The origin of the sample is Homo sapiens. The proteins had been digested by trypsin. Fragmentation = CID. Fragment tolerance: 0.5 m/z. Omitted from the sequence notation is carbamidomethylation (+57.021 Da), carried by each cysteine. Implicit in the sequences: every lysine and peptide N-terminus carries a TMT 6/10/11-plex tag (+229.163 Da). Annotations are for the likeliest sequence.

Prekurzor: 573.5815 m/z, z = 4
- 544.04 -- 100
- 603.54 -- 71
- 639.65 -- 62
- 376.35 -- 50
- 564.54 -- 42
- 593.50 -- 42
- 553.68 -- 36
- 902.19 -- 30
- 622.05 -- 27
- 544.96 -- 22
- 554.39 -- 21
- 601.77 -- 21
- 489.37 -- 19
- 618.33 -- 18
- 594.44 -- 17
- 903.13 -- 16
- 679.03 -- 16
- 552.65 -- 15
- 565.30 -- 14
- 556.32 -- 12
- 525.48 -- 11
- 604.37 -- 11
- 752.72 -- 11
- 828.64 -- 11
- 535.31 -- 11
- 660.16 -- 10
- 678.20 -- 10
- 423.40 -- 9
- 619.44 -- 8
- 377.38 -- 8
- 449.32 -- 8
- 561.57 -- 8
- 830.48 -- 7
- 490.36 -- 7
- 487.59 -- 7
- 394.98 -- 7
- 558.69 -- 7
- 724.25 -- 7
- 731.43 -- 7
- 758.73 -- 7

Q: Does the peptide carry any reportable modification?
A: Nope.

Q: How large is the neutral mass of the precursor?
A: Multiplying (m/z − 1.00728) by 4 gives a neutral mass of 2290.297 Da.

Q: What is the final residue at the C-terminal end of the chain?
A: Lysine, written K.

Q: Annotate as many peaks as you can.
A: 376.35 = y1+ | 489.37 = y2+ | 618.33 = y3+ | 525.48 = y7++ | 603.54 = y9++ | 660.16 = y10++ | 724.25 = y11++ | 752.72 = y12++ | 544.04 = b9++ | 593.50 = b10++ | 622.05 = b11++ | 902.19 = b16++ | 828.64 = b15-H2O++ | 377.38 = y1+ iso1 | 490.36 = y2+ iso1 | 619.44 = y3+ iso1

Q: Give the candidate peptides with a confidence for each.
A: LTASSVGQIVGLCSAEIK (0.99)

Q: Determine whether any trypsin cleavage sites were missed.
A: Missed sites: 0.

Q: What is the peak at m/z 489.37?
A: mz=489.37; ion=y2+; description=the last 2 residues (IK), charge 1+

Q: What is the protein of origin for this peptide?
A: Coiled-coil domain-containing protein 93 (CCDC93, Q567U6), residues 270 to 287.

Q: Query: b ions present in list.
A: b9, b10, b11 and b16.